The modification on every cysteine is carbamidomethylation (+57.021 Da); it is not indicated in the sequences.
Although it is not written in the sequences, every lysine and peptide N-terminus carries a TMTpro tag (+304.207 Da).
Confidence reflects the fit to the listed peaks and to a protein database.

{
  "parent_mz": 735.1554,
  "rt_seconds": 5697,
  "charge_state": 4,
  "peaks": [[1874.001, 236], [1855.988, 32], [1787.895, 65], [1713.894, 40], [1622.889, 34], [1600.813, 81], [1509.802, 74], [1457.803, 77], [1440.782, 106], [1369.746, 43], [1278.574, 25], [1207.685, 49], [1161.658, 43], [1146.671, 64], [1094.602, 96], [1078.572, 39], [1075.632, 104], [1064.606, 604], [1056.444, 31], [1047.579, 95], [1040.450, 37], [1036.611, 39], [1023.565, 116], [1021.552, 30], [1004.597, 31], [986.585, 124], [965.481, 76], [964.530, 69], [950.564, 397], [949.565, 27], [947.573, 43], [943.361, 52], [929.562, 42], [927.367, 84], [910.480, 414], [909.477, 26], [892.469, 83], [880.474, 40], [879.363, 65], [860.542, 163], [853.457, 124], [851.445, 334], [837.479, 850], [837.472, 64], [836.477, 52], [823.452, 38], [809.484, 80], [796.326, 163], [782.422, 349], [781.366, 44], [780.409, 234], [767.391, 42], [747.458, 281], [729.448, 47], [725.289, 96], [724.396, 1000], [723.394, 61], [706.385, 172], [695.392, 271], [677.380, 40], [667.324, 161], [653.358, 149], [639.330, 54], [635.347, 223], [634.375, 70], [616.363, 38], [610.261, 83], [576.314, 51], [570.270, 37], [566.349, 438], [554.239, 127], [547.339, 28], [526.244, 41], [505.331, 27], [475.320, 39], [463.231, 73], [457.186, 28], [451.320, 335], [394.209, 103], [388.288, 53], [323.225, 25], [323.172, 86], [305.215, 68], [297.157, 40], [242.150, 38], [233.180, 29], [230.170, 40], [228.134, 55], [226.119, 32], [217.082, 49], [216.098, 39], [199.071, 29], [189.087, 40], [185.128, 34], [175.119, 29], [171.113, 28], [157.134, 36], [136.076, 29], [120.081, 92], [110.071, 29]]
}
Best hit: NFSAIINPPQACILAIGASEDK
Confidence: confident, 99%
Mods: only the fixed ones | Elemental formula: C118[13C]14H215N29[15N]4O39S | Monoisotopic mass: 2936.5927 Da | Error: -0.1 ppm | Share of listed intensity explained: 69% | Source protein: Dihydrolipoyllysine-residue acetyltransferase component of pyruvate dehydrogenase complex, mitochondrial (Dlat, P08461) | Location: 560-581 | Measured neutral mass: 2936.592 Da | Stretches of unproven order: N1-S3, P9-A11, C12-I13
Matched peaks: 120.081 = imm F, 157.134 = int. AI-CO, 171.113 = int. IG, 185.128 = int. AI, 189.087 = int. SE-CO, 199.071 = int. SE-H2O, 216.098 = int. GAS, 217.082 = int. SE, 226.119 = int. PQ, 228.134 = int. IN, 242.150 = int. AIG, 297.157 = int. PQA, 305.215 = cleaved tag, 323.172 = int. PPQ, 394.209 = int. PPQA, 451.320 = y1, 457.186 = int. PQAC, 554.239 = int. PPQAC, 566.349 = y2, 570.270 = int. PQACI, 635.347 = b3-H2O, 653.358 = b3, 667.324 = int. PPQACI, 677.380 = y3-H2O, 695.392 = y3, 706.385 = b4-H2O, 724.396 = b4, 782.422 = y4, 809.484 = a5, 837.479 = b5, 853.457 = y5, 892.469 = y6-H2O, 910.480 = y6, 950.564 = b6, 1023.565 = y7, 1036.611 = a7, 1047.579 = b7-NH3, 1064.606 = b7, 1094.602 = y8, 1161.658 = b8, 1207.685 = y9, 1369.746 = b10-NH3, 1440.782 = b11-NH3, 1457.803 = b11, 1600.813 = b12-NH3, 1713.894 = b13-NH3, 1855.988 = y15-H2O, 1874.001 = y15

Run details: The origin of the sample is Rattus norvegicus. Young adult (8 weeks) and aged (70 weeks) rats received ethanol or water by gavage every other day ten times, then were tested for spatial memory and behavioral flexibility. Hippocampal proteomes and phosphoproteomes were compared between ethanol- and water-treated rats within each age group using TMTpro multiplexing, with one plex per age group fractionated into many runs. Experimental condition: material: hippocampus; time: aged (70 weeks old at start); tmt mix: ethanol gavage and water gavage rats; fraction: 13. The peptides result from digestion with trypsin. The spectra were recorded on Q Exactive HF.